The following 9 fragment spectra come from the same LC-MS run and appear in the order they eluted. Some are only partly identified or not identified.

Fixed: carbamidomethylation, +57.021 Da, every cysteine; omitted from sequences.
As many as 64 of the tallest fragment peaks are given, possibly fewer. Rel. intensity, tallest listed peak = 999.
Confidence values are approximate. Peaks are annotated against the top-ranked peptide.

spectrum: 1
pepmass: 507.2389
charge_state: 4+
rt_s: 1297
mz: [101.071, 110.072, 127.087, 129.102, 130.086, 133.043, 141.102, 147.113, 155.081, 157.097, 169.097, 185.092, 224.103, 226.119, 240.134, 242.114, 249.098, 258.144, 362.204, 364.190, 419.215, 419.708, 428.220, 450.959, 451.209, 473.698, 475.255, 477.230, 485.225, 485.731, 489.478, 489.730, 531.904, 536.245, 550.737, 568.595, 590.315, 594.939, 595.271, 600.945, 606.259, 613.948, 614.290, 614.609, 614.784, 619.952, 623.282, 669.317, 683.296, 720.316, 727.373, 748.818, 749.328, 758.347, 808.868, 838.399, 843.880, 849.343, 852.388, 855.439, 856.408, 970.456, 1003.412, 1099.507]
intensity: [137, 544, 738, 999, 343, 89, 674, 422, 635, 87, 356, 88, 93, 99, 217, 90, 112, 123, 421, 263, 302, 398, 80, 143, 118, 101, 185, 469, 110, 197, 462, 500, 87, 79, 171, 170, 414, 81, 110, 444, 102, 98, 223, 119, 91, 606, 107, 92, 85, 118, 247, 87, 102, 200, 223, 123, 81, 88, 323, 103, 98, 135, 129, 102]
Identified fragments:
mz,ion
129.10,y1-H2O
127.09,int PG-CO
141.10,a2
155.08,int PG
619.95,y16^3
110.07,imm H
489.73,y17^4 M+1
477.23,y4
489.48,y17^4
600.95,y15^3
147.11,y1
362.20,y3
590.32,y5
419.71,y7-NH3^2
169.10,b2
130.09,y1-NH3
852.39,y14^2
419.22,y7-H2O^2
364.19,y6^2
727.37,y6
808.87,y13^2
758.35,y12^2
485.73,y8^2
568.60,y14^3
450.96,y15^4
101.07,imm Q
970.46,y8
838.40,y7-NH3
258.14,y2-NH3
451.21,y15^4 M+1
855.44,y7
1099.51,y9
226.12,b3
224.10,int GPS-H2O
242.11,int GPS
133.04,imm C(cam)
185.09,int PS
157.10,int PS-CO
843.88,y14-NH3^2
428.22,y7^2
Top hit: APGPSTCQKEN(deam)QHLDSQK - 80% / APGPSTCQKENQ(deam)HLDSQK - 15%
The site of the modification is ambiguous.

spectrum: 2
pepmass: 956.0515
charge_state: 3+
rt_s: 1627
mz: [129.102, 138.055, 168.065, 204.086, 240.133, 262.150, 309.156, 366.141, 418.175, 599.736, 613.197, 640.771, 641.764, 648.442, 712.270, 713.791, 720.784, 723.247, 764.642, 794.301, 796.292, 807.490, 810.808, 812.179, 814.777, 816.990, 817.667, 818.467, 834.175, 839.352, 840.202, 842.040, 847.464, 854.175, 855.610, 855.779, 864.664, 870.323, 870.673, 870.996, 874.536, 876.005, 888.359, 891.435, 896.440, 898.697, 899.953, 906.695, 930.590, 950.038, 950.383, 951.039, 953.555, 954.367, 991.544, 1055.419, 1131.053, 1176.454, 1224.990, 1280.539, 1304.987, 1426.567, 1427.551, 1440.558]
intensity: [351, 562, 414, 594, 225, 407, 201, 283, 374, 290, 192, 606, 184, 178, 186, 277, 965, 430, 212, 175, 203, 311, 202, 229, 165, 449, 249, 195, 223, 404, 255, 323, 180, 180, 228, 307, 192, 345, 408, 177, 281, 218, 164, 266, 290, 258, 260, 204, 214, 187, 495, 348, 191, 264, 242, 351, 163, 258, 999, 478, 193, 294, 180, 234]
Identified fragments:
mz,ion
1224.99,y20^2
720.78,y11^2
640.77,y10^2
950.38,p-NH3^3
1280.54,y10
816.99,y20^3
262.15,y2
839.35,y6
418.18,b3
1055.42,y8
1426.57,b12
599.74,b10^2
713.79,b12^2
954.37,y7
1176.45,y19^2
1440.56,y11
240.13,b2-H2O
1304.99,y21^2
950.04,p-H2O^3
712.27,y11-NH3^2
Top hit: KECPPSCHSDIDCPQTDKCCESR - 90%
Bond coverage: 10 of 22

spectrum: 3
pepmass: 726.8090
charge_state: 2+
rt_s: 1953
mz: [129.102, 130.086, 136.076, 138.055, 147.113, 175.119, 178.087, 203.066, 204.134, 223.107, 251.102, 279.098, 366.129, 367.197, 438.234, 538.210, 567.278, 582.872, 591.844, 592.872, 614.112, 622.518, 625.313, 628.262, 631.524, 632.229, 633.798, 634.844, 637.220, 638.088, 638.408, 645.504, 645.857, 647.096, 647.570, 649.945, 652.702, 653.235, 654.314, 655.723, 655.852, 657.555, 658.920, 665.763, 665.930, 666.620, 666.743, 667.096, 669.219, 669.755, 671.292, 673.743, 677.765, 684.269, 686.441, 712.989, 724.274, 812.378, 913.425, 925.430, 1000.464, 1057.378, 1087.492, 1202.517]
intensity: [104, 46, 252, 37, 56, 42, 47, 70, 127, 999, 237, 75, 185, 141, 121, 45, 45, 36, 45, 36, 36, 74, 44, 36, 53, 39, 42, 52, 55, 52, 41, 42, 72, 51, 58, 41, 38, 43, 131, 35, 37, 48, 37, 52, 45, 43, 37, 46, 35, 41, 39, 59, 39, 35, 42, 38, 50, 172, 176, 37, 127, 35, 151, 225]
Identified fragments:
mz,ion
223.11,a2
136.08,imm Y
251.10,b2
1202.52,y12
366.13,b3
913.43,y9
812.38,y8
1087.49,y11
367.20,y3
654.31,y6
204.13,y2
1000.46,y10
438.23,y4
129.10,y1-H2O
279.10,int YD
203.07,int DS
147.11,y1
130.09,y1-NH3
567.28,y5
Top hit: SYDSSTSASEAYGK - 99%
Bond coverage: 11 of 13

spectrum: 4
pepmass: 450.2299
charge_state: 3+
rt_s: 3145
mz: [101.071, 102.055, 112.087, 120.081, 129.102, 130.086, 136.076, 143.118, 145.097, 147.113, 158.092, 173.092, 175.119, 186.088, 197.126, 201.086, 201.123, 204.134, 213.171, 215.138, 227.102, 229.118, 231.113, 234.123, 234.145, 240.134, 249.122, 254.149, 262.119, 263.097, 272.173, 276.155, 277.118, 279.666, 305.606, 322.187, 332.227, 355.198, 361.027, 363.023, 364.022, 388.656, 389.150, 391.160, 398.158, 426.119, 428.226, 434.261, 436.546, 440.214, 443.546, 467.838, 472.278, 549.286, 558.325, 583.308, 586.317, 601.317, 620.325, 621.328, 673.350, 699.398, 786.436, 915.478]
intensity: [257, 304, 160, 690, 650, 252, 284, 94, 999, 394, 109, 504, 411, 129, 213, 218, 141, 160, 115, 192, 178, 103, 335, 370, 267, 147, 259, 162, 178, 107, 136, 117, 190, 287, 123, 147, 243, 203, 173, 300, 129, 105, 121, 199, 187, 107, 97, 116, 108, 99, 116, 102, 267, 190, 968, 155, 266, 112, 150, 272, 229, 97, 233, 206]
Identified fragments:
mz,ion
145.10,a2
558.33,y5
120.08,imm F
129.10,y1-H2O
173.09,b2
147.11,y1
102.06,imm E
279.67,y5^2
130.09,y1-NH3
332.23,y3
786.44,y7
673.35,y6
915.48,y8
355.20,int PEK
391.16,int NFE
204.13,y2
Top hit: TANFEIDPEKGK - 99%
Bond coverage: 8 of 11

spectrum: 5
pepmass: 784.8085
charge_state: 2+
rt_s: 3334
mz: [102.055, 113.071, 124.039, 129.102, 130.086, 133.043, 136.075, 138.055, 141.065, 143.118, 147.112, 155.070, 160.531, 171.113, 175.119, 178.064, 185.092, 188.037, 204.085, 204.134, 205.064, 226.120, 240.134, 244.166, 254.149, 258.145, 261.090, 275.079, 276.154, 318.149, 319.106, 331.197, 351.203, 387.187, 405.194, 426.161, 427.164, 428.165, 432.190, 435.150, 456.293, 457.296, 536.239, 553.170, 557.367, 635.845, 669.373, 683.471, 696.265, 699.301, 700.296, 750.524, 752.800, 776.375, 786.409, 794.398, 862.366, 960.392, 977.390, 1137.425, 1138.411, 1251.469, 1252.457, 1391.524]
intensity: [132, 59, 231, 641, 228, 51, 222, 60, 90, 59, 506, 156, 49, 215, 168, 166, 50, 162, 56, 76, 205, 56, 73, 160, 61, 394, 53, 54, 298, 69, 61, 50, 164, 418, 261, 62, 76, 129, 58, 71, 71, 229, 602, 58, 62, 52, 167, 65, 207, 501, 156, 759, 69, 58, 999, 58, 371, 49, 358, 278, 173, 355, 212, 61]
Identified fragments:
mz,ion
129.10,y1-H2O
536.24,y4
147.11,y1
699.30,y5
387.19,y3-H2O
258.15,y2-H2O
862.37,y6
977.39,y7
1251.47,y9
276.15,y2
1137.43,y8
405.19,y3
130.09,y1-NH3
136.08,imm Y
171.11,b2
205.06,int GM(ox)
102.06,imm E
318.15,b3
319.11,int GM(ox)N
1391.52,y11-CH4SO
254.15,b3-CH4SO
143.12,a2
553.17,int NCDY
432.19,b4
275.08,int NC
261.09,int ME
133.04,imm C(cam)
Top hit: IGM(ox)NCDYYMEEK - 99%
Bond coverage: 10 of 11

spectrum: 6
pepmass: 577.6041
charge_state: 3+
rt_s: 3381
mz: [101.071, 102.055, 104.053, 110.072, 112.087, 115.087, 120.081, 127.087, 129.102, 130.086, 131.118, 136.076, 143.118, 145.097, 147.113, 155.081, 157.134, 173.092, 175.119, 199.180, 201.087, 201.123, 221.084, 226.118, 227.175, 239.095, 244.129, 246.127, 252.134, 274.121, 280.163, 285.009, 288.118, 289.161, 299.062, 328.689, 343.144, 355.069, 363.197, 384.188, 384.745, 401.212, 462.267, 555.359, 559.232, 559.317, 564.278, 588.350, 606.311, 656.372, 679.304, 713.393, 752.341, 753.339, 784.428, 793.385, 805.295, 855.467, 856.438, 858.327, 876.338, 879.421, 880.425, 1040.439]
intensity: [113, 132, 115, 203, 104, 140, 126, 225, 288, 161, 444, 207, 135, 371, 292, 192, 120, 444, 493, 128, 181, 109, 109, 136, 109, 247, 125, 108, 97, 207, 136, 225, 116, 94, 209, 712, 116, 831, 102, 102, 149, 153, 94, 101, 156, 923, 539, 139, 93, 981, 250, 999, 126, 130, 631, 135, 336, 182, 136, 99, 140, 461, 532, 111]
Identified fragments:
mz,ion
713.39,y7
656.37,y6
559.32,y5
328.69,y6^2
784.43,y8
175.12,y1
173.09,b2
145.10,a2
805.30,b8
155.08,b2-H2O
855.47,y9
201.09,int AE
559.23,b6
876.34,b9
226.12,b3-H2O
280.16,y5^2
102.06,imm E
244.13,b3
104.05,imm M
112.09,imm R-NH3
363.20,y3
858.33,b9-H2O
252.13,int GPP
462.27,y4
Top hit: TAAEADMDAAAGPPVSTR - 99%
Bond coverage: 12 of 17

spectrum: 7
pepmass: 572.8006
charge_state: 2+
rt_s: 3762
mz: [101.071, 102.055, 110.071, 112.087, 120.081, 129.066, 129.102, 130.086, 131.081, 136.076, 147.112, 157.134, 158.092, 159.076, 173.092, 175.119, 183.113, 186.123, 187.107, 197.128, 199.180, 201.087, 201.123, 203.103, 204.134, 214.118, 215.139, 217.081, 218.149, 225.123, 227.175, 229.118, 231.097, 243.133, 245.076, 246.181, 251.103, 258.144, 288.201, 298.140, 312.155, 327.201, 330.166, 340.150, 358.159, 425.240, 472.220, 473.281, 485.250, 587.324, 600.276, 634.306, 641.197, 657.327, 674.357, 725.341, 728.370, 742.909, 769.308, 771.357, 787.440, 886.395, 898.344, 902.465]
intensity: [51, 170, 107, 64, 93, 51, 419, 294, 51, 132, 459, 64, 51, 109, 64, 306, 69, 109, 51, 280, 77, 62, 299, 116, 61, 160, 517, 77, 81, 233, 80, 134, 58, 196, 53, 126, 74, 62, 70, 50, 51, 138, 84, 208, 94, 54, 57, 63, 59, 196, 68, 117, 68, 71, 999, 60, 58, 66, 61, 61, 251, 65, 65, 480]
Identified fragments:
mz,ion
674.36,y6
215.14,a2
902.47,y8
175.12,y1
201.12,int IS
787.44,y7
225.12,b2-H2O
340.15,b3-H2O
587.32,y5
243.13,b2
102.06,a1
229.12,int LD
358.16,b3
330.17,a3
657.33,y6-NH3
288.20,y2
183.11,int IS-H2O
112.09,imm R-NH3
473.28,y4
158.09,y1-NH3
Top hit: ELDISNNAIR - 99%
Bond coverage: 7 of 9

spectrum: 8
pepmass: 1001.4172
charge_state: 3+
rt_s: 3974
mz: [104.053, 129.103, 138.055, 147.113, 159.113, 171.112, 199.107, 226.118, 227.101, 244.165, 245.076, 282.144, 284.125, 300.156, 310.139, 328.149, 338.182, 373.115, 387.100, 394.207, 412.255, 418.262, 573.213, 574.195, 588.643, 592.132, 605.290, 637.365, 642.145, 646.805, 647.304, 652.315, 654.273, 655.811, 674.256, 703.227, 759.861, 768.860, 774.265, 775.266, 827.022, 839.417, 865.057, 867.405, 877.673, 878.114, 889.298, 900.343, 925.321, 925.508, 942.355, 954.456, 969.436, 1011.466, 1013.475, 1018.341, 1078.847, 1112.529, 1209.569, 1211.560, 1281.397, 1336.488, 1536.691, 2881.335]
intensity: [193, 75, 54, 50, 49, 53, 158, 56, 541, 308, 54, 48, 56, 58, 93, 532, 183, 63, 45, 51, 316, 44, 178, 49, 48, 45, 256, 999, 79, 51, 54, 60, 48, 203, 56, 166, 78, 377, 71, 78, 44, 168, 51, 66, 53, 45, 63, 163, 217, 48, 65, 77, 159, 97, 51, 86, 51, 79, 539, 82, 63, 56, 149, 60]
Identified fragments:
mz,ion
637.37,y6
227.10,int PE
1209.57,y12
328.15,int PET
768.86,y15^2
412.26,y4
244.17,y2
605.29,y12^2
655.81,y13^2
104.05,imm M
573.21,int PTGDSD
839.42,y8
199.11,int TP
1536.69,y15
1011.47,y10
310.14,int PET-H2O
1112.53,y11
759.86,y15-H2O^2
954.46,y9
129.10,y1-H2O
942.36,b9-H2O
373.12,int PCD
300.16,int TPT
226.12,int PQ
245.08,int N(deam)E
647.30,y13-NH3^2
171.11,int TP-CO
394.21,int PQPA
646.81,y13-H2O^2
147.11,y1
159.11,a2
574.20,int PCDSN
282.14,int TPT-H2O
Top hit: SVPCDSNEAN(deam)EMMPETPTGDSDPQPAPK - 75% / SVPCDSN(deam)EANEMMPETPTGDSDPQPAPK - 15% / anything else - 10%
The site of the modification is ambiguous.

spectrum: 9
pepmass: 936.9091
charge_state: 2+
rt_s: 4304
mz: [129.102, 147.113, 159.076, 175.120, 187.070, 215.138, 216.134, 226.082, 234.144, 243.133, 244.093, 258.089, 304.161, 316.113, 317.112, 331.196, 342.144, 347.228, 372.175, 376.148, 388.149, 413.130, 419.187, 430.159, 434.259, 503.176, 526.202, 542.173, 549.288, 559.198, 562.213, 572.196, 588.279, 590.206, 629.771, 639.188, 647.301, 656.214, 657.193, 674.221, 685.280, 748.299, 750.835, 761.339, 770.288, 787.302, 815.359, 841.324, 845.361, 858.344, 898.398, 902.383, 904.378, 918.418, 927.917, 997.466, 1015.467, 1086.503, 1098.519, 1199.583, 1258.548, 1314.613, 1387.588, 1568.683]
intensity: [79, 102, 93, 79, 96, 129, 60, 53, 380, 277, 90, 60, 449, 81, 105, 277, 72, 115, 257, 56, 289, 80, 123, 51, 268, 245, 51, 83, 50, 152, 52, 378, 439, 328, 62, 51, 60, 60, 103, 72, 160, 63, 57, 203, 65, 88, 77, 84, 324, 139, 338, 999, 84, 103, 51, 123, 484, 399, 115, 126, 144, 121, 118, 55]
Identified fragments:
mz,ion
902.38,y8
1015.47,y9
588.28,y5
1086.50,y10
234.14,y2
845.36,y7
331.20,y3
559.20,b5
858.34,b8
1199.58,y11
1314.61,y12
657.19,b6-NH3
147.11,y1
187.07,b2
159.08,a2
244.09,int EN
787.30,b7
841.32,b8-NH3
542.17,b5-NH3
316.11,b3
413.13,b4-NH3
129.10,y1-H2O
674.22,b6
770.29,b7-NH3
258.09,int PC
216.13,y2-H2O
656.21,b6-H2O
226.08,int EN-H2O
430.16,b4
Top hit: N(deam)AENEDLALGPCPCPSK - 99%
Bond coverage: 13 of 16

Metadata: Sample organism: Homo sapiens. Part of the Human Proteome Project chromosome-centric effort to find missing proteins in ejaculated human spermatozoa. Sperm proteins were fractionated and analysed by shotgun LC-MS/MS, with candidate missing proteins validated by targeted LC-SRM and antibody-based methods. Recorded for this sample: material: ejaculated spermatozoa. The protein sample was treated with trypsin for digestion. Fragmentation type: HCD.